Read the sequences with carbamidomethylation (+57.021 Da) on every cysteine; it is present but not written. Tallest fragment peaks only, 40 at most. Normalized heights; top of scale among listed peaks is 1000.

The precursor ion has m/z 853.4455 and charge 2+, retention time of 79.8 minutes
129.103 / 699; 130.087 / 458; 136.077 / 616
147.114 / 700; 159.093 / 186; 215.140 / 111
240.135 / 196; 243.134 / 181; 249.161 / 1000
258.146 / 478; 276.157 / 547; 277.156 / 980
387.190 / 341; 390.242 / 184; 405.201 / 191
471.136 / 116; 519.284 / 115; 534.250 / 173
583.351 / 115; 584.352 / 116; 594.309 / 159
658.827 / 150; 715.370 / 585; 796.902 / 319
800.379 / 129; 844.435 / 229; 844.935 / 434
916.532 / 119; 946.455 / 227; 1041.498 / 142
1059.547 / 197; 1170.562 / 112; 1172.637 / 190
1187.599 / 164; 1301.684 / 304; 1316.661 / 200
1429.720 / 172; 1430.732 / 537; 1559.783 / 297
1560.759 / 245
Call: LYLEQLRQQEEEK
Conf.: 99%
Modifications: none; Calculated mass: 1704.8683 Da; Cleavages seen: 11 of 12; Protein: U3 small nucleolar RNA-interacting protein 2 (RRP9, O43818); Protein positions: 85-97; Taxon: Homo sapiens
Explained peaks:
y1-H2O: 129.103
y1-NH3: 130.087
imm(Y): 136.077
y1: 147.114
int. LE-CO: 215.140
int. LE: 243.134
a2: 249.161
y2-H2O: 258.146
y2: 276.157
b2: 277.156
y3-H2O: 387.190
b3: 390.242
y3: 405.201
b4: 519.284
y4: 534.250
y9 2+: 594.309
y10 2+: 658.827
y11 2+: 715.370
y12 2+: 796.902
precursor-H2O 2+: 844.435
precursor-NH3 2+: 844.935
b7: 916.532
y7: 946.455
y8: 1059.547
y9-NH3: 1170.562
b9: 1172.637
y9: 1187.599
b10: 1301.684
y10: 1316.661
y11: 1429.720
b11: 1430.732
b12: 1559.783

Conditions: Organism(s): Homo sapiens. Experimental condition: method: Q Exactive, LC-MS/MS. Enzyme: trypsin. Tandem mass spectra were obtained by HCD.